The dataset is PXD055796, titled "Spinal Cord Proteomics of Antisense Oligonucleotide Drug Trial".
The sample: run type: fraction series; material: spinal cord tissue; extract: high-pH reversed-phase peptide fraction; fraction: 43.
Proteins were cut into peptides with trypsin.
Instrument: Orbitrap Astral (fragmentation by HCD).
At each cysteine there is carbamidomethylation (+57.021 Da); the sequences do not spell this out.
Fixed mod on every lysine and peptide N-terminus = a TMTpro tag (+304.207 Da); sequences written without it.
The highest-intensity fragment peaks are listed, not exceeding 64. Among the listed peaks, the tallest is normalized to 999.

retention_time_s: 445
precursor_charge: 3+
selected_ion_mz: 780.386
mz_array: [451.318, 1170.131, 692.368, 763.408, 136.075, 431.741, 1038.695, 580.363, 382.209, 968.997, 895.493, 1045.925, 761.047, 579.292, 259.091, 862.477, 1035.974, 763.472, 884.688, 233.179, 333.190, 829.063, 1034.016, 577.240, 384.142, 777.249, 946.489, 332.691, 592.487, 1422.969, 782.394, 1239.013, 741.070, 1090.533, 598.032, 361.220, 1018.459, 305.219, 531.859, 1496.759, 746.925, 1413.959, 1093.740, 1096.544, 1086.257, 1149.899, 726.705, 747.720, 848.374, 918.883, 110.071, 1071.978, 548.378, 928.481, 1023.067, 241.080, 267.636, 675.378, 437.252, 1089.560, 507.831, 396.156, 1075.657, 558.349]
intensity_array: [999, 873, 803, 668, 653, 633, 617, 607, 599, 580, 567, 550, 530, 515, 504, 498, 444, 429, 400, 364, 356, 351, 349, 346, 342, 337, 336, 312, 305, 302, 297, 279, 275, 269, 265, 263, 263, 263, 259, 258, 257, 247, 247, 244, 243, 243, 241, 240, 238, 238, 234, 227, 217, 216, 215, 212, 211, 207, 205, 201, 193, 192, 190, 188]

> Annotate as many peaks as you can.
ion	m/z
y1+	451.318
b3+	692.368
b4+	763.408
immonium Y	136.075
y2+	580.363
b2+	579.292
b5+	862.477
y6+	1090.533
a1+	437.252
YMT internal	396.156

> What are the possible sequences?
1) CNIAVEEEYMTDEK (prob. 99%)

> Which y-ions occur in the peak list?
y1, y2 and y6.

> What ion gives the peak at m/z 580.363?
The ion at m/z 580.363 is y2+, corresponding to the last 2 residues (EK), charge 1+.

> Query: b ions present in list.
b2, b3, b4 and b5.